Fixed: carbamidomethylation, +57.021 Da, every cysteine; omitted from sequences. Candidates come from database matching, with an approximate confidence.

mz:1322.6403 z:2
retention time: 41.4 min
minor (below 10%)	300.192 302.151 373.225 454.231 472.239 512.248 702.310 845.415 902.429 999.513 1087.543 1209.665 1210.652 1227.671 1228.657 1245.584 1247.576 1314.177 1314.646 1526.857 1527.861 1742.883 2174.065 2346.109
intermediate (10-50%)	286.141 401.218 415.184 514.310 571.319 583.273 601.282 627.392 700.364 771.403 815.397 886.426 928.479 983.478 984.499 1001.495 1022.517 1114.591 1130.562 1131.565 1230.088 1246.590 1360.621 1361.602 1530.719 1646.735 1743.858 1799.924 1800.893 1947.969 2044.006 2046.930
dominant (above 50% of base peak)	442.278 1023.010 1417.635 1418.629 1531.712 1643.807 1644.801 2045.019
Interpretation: SVIGDEPFGVLLGDDMIDAEEPGIR
Est. probability: 99%
Modified residues: none
Formula: C115H182N28O41S
Precursor error: -2.9 ppm
Backbone bonds with an ion: 17 of 24
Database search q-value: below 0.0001
Source protein: UTP--glucose-1-phosphate uridylyltransferase (galU, Q1DCE1)
Residues: 127-151
Protein's organism: Myxococcus xanthus
Order taken from the database: S1-I3, G4-D5, P7-F8, P22-R25
Matched peaks: 1418.629 (y13 13C) | 1644.801 (y15 13C) | 442.278 (y4) | 1417.635 (y13) | 1531.712 (y14 13C) | 1643.807 (y15) | 1530.719 (y14) | 771.403 (y7) | 886.426 (y8) | 571.319 (y5) | 1001.495 (b10) | 2044.006 (y19) | 1022.517 (y19++) | 415.184 (int IGDE) | 601.282 (b6) | 1131.565 (y10 13C) | 1246.590 (y11 13C) | 700.364 (y6) | 583.273 (b6-H2O) | 983.478 (b10-H2O) | 1360.621 (y12) | 627.392 (int PFGVLL) | 1130.562 (y10) | 401.218 (int PFGV) | 1114.591 (b11) | 286.141 (int IGD) | 1245.584 (y11) | 999.513 (y9) | 454.231 (b5-H2O) | 1227.671 (b12) | 1742.883 (y16) | 902.429 (b9) | 472.239 (b5) | 300.192 (b3) | 302.151 (int PFG) | 1209.665 (b12-H2O) | 845.415 (b8)

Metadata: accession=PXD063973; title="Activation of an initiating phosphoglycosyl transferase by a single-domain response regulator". The sample under study is from Myxococcus xanthus DK 1622. Experimental condition: strain: DK1622 background; material: cells. Protease used: trypsin. The instrument was Orbitrap Exploris 480, and the fragmentation method was HCD.